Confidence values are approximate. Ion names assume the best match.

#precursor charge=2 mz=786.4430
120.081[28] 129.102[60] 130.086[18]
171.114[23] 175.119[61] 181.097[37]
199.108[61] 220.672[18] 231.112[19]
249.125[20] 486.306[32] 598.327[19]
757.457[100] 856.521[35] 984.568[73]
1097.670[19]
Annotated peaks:
- 175.119: y1
- 486.306: y4
- 757.457: y7
- 856.521: y8
- 984.568: y9
- 1097.670: y10
- 249.125: a2
- 171.114: PT-CO internal
- 181.097: PT-H2O internal
- 199.108: PT internal
- 120.081: immonium F
Rank 1: EFPTLQVSIAPTLR [0.90]
Mods: none
Elemental formula: C72H118N18O21
Calculated monoisotopic mass: 1570.8719 Da
Bond coverage: 6 of 13
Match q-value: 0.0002
Residues the ladder does not order: E1-T4, S8-A10, P11-L13

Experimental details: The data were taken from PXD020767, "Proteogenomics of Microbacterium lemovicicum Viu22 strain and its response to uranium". Sample from Microbacterium sp. LEw-1055. Conditions of this sample: strain: Viu22. The digest was prepared with trypsin. Acquisition instrument: Q Exactive HF.